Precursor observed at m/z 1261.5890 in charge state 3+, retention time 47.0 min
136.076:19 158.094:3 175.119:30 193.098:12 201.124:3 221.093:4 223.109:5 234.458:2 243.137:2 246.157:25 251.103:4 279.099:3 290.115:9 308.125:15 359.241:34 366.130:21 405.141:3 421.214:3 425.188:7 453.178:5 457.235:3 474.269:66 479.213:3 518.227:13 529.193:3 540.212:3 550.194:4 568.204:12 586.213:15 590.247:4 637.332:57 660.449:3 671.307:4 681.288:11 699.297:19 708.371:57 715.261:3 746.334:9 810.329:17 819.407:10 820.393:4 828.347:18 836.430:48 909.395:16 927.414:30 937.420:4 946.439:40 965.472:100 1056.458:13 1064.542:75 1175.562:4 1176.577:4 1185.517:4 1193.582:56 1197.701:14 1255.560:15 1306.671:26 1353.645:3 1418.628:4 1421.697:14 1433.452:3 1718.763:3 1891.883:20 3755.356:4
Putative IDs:
1. [Carbamyl]-ATFSVGSGSVYAYGVMDRGYSYDLEVEQAYDLAR - 0.90
Modifications: carbamylation on the N-terminus
Formula: C167H244N42O57S
Calculated mass: 3781.7206 Da
Protein match: Proteasome subunit beta type-5 (PSMB5, P28074)
Protein positions: 183-216
Order not fixed by the main ion series: A1-R18, G19-Y22
What each peak is: 136.076 is immonium Y, 158.094 is y1-NH3, 175.119 is y1, 193.098 is internal-YG-CO, 221.093 is internal-YG, 223.109 is internal-YS-CO, 243.137 is internal-LE, 246.157 is y2, 251.103 is internal-YS, 279.099 is internal-YD, 290.115 is internal-GYS-H2O, 308.125 is internal-GYS, 359.241 is y3, 366.130 is internal-SYD, 474.269 is y4, 479.213 is internal-SYDL, 529.193 is internal-YSYD, 637.332 is y5, 708.371 is y6, 819.407 is y7-NH3, 836.430 is y7, 946.439 is b18(2+), 965.472 is y8, 1064.542 is y9, 1193.582 is y10, 1306.671 is y11, 1421.697 is y12, 1891.883 is b18

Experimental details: Species of origin: Homo sapiens. For these spectra the fragmentation method was HCD.